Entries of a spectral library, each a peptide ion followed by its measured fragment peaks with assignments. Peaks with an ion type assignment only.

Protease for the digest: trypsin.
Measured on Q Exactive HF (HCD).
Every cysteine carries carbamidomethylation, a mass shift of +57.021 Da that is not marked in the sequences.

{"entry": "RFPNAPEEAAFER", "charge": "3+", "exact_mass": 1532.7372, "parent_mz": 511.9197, "peaks": [[102.055, 14, "E immonium"], [120.081, 88, "F immonium"], [175.120, 54, "y1"], [201.122, 24, "b3²⁺"], [465.718, 13, "y8-H2O²⁺"], [515.275, 52, "b4"], [522.268, 32, "y4"], [558.313, 46, "a5"], [586.312, 100, "b5"], [593.304, 34, "y5"], [722.344, 44, "y6"], [851.386, 33, "y7"], [948.444, 14, "y8"]]}
How sure: firm, 99%